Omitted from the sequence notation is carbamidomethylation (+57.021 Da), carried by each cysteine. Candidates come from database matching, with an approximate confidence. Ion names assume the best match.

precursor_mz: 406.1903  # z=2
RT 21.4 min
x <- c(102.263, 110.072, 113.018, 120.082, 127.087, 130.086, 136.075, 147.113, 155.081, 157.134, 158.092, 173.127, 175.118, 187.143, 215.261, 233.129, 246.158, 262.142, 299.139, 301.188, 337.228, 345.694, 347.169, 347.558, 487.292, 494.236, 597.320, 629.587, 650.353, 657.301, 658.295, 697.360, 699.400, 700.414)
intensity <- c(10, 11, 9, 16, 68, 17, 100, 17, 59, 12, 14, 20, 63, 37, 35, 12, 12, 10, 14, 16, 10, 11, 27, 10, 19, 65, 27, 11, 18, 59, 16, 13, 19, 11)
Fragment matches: 175.12 y1, 347.17 y3, 494.24 y4, 657.30 y5, 155.08 b2, 158.09 y1-NH3, 127.09 a2, 120.08 F immonium, 136.08 Y immonium
Proposed sequence: GPYFGDR
Reliability: 99%
Other candidates: none in contention
Molecular formula: C37H50N10O11; Intensity explained: 54%; Cleavages seen: 4 of 6; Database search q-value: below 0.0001; From protein: Chaperonin GroEL 1 (groEL1, P9WPE9); Residues: 276-282; Measured neutral mass: 810.366 Da

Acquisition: Biological source: Mycobacterium tuberculosis. Sample conditions: material: cells; medium: Middlebrook 7H9 with OADC; extract: whole-cell lysate, in-gel trypsin digest. Proteolysis was carried out with trypsin. The mass spectrometer was Q Exactive.